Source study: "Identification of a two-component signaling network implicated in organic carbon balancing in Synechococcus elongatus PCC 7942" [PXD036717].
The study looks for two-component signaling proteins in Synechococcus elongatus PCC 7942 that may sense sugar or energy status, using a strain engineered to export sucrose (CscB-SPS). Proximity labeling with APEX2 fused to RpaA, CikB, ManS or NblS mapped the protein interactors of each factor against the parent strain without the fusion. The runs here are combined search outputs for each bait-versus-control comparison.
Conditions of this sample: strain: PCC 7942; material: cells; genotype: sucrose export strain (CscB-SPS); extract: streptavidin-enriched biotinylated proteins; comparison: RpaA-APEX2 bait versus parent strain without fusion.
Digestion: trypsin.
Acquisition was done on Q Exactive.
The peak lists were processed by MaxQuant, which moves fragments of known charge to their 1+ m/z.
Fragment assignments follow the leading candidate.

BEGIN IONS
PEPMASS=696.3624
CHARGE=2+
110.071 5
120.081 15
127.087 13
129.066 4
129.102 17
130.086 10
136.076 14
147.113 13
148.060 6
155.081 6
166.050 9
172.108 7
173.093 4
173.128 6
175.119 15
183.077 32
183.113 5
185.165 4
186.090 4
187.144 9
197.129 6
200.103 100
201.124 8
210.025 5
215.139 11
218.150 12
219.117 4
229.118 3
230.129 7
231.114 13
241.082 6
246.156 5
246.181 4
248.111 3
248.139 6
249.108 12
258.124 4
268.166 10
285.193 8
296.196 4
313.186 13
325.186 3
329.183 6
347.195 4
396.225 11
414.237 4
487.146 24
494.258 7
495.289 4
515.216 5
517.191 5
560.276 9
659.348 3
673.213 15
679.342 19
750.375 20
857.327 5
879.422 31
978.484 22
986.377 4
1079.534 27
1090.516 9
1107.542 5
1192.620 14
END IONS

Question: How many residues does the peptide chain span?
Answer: The peptide is 13 residues long.

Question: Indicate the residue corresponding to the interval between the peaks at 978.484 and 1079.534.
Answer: The step is 101.050; threonine (T) has residue mass 101.048 and matches it.

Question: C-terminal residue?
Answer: The residue is lysine (K).

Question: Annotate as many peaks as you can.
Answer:
  147.113 y_1 +K
  218.150 y_2 +A
  347.195 y_3 +E
  494.258 y_4 +F
  679.342 y_6 +GQ
  750.375 y_7 +A
  879.422 y_8 +E
  978.484 y_9 +V
  1079.534 y_10 +T
  1192.620 y_11 +L
  200.103 b_2 +AQ
  313.186 b_3 +L
  414.237 b_4 +T
  129.102 y_1-H2O
  130.086 y_1-NH3
  201.124 y_2-NH3
  329.183 y_3-H2O
  183.077 b_2-NH3
  396.225 b_4-H2O
  495.289 b_5-H2O
  172.108 a_2
  285.193 a_3
  129.066 AG internal
  187.144 LT-CO internal
  197.129 LT-H2O internal
  215.139 LT internal
  229.118 VE internal
  120.081 immonium F

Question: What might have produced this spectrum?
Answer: AQLTVEAGQFEAK
Confidence in the match: 99%
Alternatives: none close

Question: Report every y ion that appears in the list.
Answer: y1, y2, y3, y4, y6, y7, y8, y9, y10 and y11.

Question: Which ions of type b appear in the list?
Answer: b2, b3 and b4.